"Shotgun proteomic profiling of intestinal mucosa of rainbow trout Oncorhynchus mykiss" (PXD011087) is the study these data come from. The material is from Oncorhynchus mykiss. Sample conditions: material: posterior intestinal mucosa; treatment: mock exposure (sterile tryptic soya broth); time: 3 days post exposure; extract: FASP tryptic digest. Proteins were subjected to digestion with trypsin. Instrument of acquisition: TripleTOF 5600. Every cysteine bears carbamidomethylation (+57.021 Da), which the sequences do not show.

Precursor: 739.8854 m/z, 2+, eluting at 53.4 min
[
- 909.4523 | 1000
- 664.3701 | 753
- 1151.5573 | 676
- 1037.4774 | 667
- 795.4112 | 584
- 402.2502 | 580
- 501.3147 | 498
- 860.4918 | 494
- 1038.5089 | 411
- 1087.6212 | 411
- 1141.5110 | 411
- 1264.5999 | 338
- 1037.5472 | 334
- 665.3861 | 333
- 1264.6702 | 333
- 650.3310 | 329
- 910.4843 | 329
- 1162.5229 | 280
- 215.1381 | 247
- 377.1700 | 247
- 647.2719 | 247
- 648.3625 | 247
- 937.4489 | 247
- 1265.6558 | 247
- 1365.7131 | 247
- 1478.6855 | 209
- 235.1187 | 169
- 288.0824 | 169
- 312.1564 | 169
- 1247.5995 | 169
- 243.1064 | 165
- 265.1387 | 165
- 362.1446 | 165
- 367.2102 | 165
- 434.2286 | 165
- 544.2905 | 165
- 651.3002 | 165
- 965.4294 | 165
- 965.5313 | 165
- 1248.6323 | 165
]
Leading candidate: ITLNQNMYVQVR, probability 90%
Modified residues: none
Molecular formula: C64H107N19O19S
Precursor mass error: -10.1 ppm
Bonds covered: 8 of 11
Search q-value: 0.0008
Observed mass: 1477.756 Da
Order not shown by the fragments: N4-Q5, Q10-R12
Labelled peaks: 215.1381 b(2); 402.2502 y(3); 501.3147 y(4); 664.3701 y(5); 795.4112 y(6); 909.4523 y(7); 1151.5573 y(9); 1247.5995 y(10)-NH3; 1264.6702 y(10); 1365.7131 y(11)